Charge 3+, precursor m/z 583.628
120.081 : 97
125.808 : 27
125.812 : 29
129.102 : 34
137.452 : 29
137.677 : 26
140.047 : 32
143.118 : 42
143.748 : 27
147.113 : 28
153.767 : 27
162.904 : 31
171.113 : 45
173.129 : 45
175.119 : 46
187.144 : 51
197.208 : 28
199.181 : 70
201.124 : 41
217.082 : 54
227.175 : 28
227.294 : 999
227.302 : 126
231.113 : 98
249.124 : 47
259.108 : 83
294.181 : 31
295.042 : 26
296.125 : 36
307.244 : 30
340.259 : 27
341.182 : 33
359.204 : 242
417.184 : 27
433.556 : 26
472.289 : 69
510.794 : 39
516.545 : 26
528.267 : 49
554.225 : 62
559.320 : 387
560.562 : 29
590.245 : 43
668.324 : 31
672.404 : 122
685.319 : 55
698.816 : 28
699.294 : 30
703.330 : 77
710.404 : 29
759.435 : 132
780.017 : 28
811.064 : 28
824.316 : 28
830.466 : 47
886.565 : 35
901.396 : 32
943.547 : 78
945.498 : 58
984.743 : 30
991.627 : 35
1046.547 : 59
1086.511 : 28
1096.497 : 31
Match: EFDPTITDASLSLPSR
How sure: confident
Chemical formula: C76H121N19O28
Monoisotopic mass: 1747.8628 Da
Backbone bonds with an ion: 10 of 15
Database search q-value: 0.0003
Source protein: Caldesmon (CALD1, Q05682)
Residues: 120-135
Taxon: Homo sapiens
Precursor neutral mass: 1747.862 Da
Order not fixed by the main ion series: E1-T5, P14-S15
Peak labels:
immonium F 120.081
y1 175.119
a2 249.124
b2-H2O 259.108
y3 359.204
y4 472.289
int PTITD 528.267
y5 559.320
b5 590.245
y6 672.404
b6-H2O 685.319
b6 703.330
y7 759.435
y8 830.466
b8-H2O 901.396
y9 945.498
y10 1046.547

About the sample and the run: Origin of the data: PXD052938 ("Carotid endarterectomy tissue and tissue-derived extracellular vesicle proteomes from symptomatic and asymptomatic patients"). The sample derives from Homo sapiens. Protease for the digest: trypsin. Spectra from Orbitrap Exploris 480, fragmentation method HCD.